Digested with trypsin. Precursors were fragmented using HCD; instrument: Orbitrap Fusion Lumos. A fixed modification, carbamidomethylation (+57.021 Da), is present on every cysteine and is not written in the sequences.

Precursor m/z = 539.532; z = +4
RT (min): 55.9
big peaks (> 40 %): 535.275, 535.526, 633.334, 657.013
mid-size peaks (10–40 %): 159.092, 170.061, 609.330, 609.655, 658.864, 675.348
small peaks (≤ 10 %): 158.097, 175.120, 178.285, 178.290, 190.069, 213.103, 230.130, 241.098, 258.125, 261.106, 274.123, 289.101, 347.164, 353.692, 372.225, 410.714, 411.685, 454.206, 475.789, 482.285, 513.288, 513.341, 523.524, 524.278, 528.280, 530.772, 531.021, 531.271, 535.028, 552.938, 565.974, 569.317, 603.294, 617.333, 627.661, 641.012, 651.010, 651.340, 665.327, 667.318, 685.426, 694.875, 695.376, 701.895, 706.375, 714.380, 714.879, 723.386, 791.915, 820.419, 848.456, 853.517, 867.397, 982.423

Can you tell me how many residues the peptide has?
19 amino acid residues.

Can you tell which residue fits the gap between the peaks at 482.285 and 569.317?
The distance between the peaks is 87.032, which fits the residue mass of serine (S), 87.032.

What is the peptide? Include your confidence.
WAAMLHEVGLNINHSGLHR (99%)

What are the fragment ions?
- y(1) +R, 175.120
- y(4) +GLH, 482.285
- y(5) +S, 569.317
- y(6) +H, 706.375
- y(6)^2, 353.692
- y(7) +N, 820.419
- y(7)^2, 410.714
- y(9)^2 +NI, 524.278
- y(11)^2 +GL, 609.330
- y(12)^2 +V, 658.864
- y(13)^2 +E, 723.386
- y(14)^2 +H, 791.915
- y(14)^3, 528.280
- y(15)^2 +L, 848.456
- y(15)^3, 565.974
- y(16)^3 +M, 609.655
- y(17)^3 +A, 633.334
- y(18)^3 +A, 657.013
- b(2) +WA, 258.125
- y(13)-18^2, 714.380
- y(13)-17^2, 714.879
- b(11)-17^2, 603.294
- a(2), 230.130
- prec-18^4, 535.028
- prec-17^4, 535.275
- int. AAM, 274.123
- imm W, 159.092
- prec-17^4 M+1, 535.526